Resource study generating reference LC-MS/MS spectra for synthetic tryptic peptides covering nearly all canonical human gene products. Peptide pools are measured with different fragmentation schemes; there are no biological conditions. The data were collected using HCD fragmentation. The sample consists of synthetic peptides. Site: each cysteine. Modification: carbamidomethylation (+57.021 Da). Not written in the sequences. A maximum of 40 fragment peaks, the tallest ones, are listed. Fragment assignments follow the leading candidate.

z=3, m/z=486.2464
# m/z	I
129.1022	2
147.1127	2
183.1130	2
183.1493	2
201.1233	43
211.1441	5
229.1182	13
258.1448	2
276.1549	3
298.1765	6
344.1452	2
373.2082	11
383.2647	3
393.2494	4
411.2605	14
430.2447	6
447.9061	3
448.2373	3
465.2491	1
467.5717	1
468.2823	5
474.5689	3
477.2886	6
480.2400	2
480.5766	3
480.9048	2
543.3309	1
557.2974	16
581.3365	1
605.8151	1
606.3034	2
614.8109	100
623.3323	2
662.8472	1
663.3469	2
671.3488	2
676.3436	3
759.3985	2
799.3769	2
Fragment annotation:
147.1127	y1
430.2447	y3
543.3309	y4
557.2974	y9^2+
614.8109	y10^2+
671.3488	y11^2+
447.9061	y11^3+
229.1182	b2
344.1452	b3
129.1022	y1-H2O
606.3034	y10-NH3^2+
201.1233	a2
480.2400	p-H2O^3+
183.1493	internal-LP-CO
211.1441	internal-LP
448.2373	y11^3+ 13C
480.5766	p-H2O^3+ 13C
Candidate: DLDCGPQKLPWK
P(correct): 99%
Mods: only the fixed ones | Chemical formula: C65H101N17O19S | Matched intensity: 73% | Bonds covered: 6 of 11 | Neutral mass: 1455.717 Da | Residues whose order the peaks leave open: C4-K8, P10-W11